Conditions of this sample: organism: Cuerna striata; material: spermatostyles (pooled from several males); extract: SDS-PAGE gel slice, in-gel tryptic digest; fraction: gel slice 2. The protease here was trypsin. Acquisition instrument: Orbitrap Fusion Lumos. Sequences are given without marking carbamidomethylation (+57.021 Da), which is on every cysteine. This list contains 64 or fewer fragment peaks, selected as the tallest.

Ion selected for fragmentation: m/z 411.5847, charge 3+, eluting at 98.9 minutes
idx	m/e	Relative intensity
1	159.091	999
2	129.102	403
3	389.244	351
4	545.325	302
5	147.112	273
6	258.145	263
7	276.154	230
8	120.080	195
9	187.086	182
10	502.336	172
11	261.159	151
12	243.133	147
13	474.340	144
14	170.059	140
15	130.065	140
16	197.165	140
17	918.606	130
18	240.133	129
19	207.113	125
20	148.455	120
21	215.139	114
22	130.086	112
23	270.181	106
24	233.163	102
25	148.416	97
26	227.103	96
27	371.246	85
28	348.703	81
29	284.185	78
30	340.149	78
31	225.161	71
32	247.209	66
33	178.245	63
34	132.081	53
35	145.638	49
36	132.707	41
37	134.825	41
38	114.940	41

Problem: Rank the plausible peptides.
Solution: {"KLFLWGVLEK": "confident"}

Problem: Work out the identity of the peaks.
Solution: 120.080 immonium F | 129.102 y1-18 | 130.086 y1-17 | 147.112 y1 | 159.091 immonium W | 215.139 internal LE-28 | 225.161 b2-17 | 233.163 internal LF-28 | 243.133 internal LE | 258.145 y2-18 | 261.159 internal LF | 270.181 internal GVL | 276.154 y2 | 371.246 b3-18 | 474.340 a4 | 502.336 b4 | 545.325 y5

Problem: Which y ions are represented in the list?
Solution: y1, y2 and y5.

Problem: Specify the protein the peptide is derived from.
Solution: Uncharacterized protein (g.25547, A0A1B6FC61, Cuerna arida), residues 177 to 186 (other genes whose proteins hold it: 5).

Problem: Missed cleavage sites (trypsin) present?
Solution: The count is 1, after K1.

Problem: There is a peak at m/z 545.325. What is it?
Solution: At m/z 545.325: y5, corresponding to the last 5 residues (GVLEK), charge 1+.